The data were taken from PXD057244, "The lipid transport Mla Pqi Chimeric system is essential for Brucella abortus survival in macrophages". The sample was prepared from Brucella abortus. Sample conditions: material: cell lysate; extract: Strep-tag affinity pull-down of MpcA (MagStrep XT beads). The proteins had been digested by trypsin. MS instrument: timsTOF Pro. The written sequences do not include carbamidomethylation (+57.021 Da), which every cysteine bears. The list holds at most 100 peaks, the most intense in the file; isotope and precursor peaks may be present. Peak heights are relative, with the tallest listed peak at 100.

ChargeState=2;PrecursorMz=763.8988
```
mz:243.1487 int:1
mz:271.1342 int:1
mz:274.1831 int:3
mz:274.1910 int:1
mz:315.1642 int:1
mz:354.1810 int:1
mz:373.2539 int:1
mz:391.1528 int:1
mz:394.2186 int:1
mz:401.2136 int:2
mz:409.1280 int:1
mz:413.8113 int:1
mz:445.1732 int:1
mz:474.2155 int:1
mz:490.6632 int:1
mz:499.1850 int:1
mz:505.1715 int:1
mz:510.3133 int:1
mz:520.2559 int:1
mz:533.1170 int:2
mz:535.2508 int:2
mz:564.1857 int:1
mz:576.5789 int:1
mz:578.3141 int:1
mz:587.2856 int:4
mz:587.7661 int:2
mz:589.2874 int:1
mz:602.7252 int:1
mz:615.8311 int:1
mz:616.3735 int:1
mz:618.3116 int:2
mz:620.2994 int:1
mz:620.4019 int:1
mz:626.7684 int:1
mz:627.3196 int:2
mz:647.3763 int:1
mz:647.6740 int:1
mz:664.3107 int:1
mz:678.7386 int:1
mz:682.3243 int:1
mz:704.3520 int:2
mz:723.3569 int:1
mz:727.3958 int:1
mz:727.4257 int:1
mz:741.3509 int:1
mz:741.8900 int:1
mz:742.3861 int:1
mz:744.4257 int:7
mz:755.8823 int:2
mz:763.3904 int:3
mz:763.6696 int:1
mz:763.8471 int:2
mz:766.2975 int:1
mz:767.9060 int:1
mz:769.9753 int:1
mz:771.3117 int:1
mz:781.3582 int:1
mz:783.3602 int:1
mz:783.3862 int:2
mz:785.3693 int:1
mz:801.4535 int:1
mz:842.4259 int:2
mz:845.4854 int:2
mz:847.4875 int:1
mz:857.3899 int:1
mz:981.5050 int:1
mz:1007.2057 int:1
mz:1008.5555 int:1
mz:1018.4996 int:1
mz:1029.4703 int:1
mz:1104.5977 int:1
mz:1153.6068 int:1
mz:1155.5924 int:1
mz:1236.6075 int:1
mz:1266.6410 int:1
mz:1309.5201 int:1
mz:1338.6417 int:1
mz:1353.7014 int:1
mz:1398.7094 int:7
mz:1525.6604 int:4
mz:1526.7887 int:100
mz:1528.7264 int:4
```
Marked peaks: 1398.71 y12 | 845.49 y7 | 627.32 b11++ | 618.31 b11-H2O++ | 274.19 y2 | 1008.56 y8 | 578.31 y9++ | 682.32 b6 | 243.15 b3 | 354.18 b4-H2O | 647.38 y5
Best candidate: KGGEFYTPHHVVR
Confidence in the match: 90%
Competing matches: none
Modifications: none
Theoretical neutral mass: 1525.7790 Da
Precursor error: +2.7 ppm
Matched intensity: 10%
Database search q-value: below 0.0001
Protein match: site-specific DNA-methyltransferase (adenine-specific) (hsdM, Q578W4)
Residues: 174-186
Organism: Brucella abortus